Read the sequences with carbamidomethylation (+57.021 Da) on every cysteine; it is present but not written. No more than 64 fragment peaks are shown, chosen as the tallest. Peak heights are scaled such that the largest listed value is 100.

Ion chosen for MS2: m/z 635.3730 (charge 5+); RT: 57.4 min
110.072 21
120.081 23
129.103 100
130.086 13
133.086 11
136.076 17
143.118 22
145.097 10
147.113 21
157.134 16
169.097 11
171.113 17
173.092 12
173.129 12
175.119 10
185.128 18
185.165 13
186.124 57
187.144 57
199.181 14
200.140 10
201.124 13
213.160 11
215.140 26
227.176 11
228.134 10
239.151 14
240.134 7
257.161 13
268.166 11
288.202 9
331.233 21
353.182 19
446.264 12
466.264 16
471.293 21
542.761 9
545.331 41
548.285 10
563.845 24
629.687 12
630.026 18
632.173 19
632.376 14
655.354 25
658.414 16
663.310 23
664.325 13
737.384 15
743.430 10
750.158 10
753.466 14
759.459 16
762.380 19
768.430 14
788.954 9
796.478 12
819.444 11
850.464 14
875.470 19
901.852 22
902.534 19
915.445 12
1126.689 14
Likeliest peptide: GKATISNDGATILKLLDVVHPAAKTLVDIAK (fairly high, 90%)
Formula: C142H246N38O43 | Error: +1.7 ppm | Explained intensity: 43% | Bond coverage: 13 of 30 | Protein: T-complex protein 1 subunit eta (CCT7, Q99832) | Position in protein: 54-84 | Observed mass: 3171.829 Da
Identified fragments: 110.072 is immonium H | 129.103 is y1-H2O | 130.086 is y1-NH3 | 147.113 is y1 | 169.097 is b2-NH3 | 186.124 is b2 | 200.140 is y2-H2O | 201.124 is y2-NH3 | 239.151 is b3-H2O | 240.134 is b3-NH3 | 257.161 is b3 | 331.233 is y3 | 446.264 is y4 | 471.293 is b5 | 545.331 is y5 | 563.845 is y11++ | 632.376 is y12++ | 658.414 is y6 | 753.466 is y21+++ | 759.459 is y7 | 788.954 is y15++ | 915.445 is b10 | 1126.689 is y11

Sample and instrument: The biological material was derived from Homo sapiens. Digestion of the proteins employed trypsin. Peptides were fragmented with HCD.